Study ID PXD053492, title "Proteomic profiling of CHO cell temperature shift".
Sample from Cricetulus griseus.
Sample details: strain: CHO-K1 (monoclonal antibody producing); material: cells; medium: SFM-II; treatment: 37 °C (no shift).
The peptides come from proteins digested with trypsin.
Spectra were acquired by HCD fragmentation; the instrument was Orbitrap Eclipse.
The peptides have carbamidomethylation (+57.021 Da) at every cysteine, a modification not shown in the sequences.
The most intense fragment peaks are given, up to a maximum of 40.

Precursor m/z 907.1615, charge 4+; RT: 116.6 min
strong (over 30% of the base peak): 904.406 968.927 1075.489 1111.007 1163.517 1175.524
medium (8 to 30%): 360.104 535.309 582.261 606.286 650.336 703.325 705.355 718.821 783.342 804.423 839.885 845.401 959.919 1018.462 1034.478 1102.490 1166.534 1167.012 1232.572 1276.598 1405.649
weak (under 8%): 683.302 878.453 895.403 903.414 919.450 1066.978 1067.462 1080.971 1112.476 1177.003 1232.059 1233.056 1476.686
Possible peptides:
1) KADYQVVDDEIEANVEEIEANEEDIDDGFRR	confident
PTMs: none | Formula: C152H233N41O62 | Error: -4.7 ppm | Intensity explained: 91% | Cleavages seen: 19 of 30 | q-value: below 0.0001 | Neutral mass: 3624.617 Da | Residues the ladder does not order: K1-Q5, N21-D24, I25-D26, G28-R31
Fragment ions: internal-DDE (360.104), y4 (535.309), b10^2+ (582.261), b5 (606.286), y5 (650.336), y11^2+ (683.302), b12^2+ (703.325), b6 (705.355), y12^2+ (718.821), y13^2+ (783.342), b7 (804.423), y14^2+ (839.885), b15^2+ (845.401), y7 (878.453), y15-H2O^2+ (895.403), y15^2+ (904.406), b8 (919.450), y16-H2O^2+ (959.919), y16^2+ (968.927), y17^2+ (1018.462), b9 (1034.478), y18-NH3^2+ (1066.978), y18^2+ (1075.489), y19-NH3^2+ (1102.490), y19^2+ (1111.007), b10 (1163.517), y20-NH3^2+ (1167.012), y20^2+ (1175.524), y21^2+ (1232.059), b11 (1276.598), b12 (1405.649), b13 (1476.686)